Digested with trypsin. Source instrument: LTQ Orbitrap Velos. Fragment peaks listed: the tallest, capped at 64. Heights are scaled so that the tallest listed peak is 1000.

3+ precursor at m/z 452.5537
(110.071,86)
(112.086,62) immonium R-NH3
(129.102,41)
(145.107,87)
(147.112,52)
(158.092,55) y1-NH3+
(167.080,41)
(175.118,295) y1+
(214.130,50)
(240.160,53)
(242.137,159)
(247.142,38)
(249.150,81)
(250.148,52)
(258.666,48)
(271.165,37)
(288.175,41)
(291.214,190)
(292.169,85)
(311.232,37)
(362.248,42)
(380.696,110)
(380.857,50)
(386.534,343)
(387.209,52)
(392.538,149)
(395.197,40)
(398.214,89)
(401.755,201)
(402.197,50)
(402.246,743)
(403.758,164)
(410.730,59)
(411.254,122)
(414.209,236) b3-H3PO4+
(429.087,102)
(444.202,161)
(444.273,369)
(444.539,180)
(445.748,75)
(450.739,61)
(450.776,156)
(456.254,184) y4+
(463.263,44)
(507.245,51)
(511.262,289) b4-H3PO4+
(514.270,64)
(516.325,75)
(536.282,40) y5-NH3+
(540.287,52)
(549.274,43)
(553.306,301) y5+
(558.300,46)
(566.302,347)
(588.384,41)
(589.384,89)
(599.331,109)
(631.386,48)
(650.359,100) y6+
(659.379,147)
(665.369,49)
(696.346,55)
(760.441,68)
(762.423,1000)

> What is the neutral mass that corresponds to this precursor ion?
Multiplying (m/z − 1.00728) by 3 gives a neutral mass of 1354.639 Da.

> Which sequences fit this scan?
[iTRAQ4plex]-EGT[Phospho]PPPPPPSR
Probability correct: 0.99
Close rivals: none

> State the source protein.
Nuclear receptor corepressor 2 (NCOR2, Q9Y618), residues 1381 to 1391.

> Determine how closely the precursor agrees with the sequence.
From the calculated m/z, 452.5541, an error of -0.8 ppm follows.